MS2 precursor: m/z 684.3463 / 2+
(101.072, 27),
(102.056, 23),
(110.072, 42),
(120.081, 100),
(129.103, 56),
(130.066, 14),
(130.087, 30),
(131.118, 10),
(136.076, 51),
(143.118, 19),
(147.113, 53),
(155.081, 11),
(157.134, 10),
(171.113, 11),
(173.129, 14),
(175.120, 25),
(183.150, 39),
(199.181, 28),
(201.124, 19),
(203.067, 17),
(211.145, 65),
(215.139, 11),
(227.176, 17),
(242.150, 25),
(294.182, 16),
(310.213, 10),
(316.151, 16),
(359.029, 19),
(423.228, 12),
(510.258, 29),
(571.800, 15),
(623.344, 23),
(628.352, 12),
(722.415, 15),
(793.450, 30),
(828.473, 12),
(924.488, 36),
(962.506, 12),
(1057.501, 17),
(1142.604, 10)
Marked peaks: 147.11 = y1 +K, 423.23 = y3 +FE, 510.26 = y4 +S, 623.34 = y5 +L, 722.42 = y6 +V, 793.45 = y7 +A, 924.49 = y8 +M, 203.07 = b2 +SD, 316.15 = b3 +L, 129.10 = y1-H2O, 130.09 = y1-NH3, 101.07 = Imm-Q, 102.06 = Imm-E, 120.08 = Imm-F
Peptide matches:
- SDLQMAVLSFEK: 98%
Mods: none
Monoisotopic mass: 1366.6803 Da
Precursor error: -1.6 ppm
Matched intensity: 47%
Bond coverage: 9 of 11
Organism: Homo sapiens
Order not shown by the fragments: S1-D2, F10-E11

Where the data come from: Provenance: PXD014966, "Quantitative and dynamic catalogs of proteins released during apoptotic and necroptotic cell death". Taxonomy: Homo sapiens. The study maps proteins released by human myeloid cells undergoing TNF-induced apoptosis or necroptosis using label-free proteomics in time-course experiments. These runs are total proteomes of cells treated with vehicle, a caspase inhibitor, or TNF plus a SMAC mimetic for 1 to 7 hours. Experimental condition: time: 7 h; method: label-free. Peptides were produced with trypsin as the protease. Fragmentation | HCD.